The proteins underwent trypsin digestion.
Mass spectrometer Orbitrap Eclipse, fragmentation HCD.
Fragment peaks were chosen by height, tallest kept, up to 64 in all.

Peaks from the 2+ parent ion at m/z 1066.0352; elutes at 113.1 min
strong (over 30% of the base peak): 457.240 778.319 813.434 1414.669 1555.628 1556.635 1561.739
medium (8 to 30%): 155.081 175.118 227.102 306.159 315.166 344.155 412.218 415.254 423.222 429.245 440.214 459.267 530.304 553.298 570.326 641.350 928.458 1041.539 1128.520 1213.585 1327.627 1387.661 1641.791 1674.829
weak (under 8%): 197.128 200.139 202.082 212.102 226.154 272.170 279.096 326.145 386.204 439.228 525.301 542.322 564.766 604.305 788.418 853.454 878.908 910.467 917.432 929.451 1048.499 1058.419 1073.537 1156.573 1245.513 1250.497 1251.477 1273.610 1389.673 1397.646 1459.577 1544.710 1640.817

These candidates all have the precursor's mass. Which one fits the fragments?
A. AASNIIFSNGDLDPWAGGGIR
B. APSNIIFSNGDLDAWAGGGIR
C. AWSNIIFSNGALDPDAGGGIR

Answer: A
Matched ions (b and y): 15 for A, 3 for B and 5 for C.

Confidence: strong, 90%
Marked peaks:
175.12  y1
459.27  y5
530.30  y6
813.43  y8
928.46  y9
1041.54  y10
1156.57  y11
1213.59  y12
1327.63  y13
1414.67  y14
1561.74  y15
1674.83  y16
344.16  b4
457.24  b5
570.33  b6
910.47  y9-H2O
1544.71  y15-NH3
212.10  b3-H2O
326.15  b4-H2O
439.23  b5-H2O
440.21  b5-NH3
553.30  b6-NH3
1397.65  b14-H2O
429.25  a5
202.08  internal-SN
315.17  internal-SNI
386.20  internal-ASNI